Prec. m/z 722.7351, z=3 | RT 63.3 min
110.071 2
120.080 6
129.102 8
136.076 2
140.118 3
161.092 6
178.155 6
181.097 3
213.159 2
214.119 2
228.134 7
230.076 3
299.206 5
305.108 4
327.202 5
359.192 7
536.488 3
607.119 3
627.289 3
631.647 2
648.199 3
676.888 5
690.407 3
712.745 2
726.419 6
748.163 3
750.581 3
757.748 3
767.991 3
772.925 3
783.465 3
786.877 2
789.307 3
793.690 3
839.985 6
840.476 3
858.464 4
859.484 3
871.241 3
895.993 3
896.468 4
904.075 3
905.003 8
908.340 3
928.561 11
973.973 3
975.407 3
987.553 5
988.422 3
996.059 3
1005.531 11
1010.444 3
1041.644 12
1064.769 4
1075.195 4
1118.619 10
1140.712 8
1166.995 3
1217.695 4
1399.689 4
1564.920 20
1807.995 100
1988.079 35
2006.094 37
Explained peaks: 161.09 -> y2 +AA, 359.19 -> y4 +PT, 676.89 -> b13++, 726.42 -> b14++ +V, 1564.92 -> b15 +I, 839.99 -> b16++ +N, 1808.00 -> b17 +E, 2006.09 -> b19 +PT, 895.99 -> b17-NH3++, 1988.08 -> b19-H2O, 213.16 -> int(VL), 214.12 -> int(NV)
Rank 1: KDAGQISGLNVLRVINEPTAA
P(correct): 90%
Mods: none | Error: +1.4 ppm | Explained intensity: 51% | Backbone bonds with an ion: 6 of 20 | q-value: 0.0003 | Protein match: Stress-70 protein, mitochondrial (HSPA9, Q3ZCH0) | Protein positions: 206-226 | Protein's organism: Bos taurus | Neutral mass: 2165.183 Da | Residues the ladder does not order: K1-R13, P18-T19
Likely also present: AGVVLFNKVLVNDG, 2+, precursor 722.91. Ions: 228.13 -> b3, 305.11 -> y3, 327.20 -> b4, 858.46 -> y8, 928.56 -> b9, 1005.53 -> y9, 1041.64 -> b10, 1118.62 -> y10, 1140.71 -> b11, 1217.70 -> y11

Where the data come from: Derived from Bos taurus. Digestion enzyme: none used.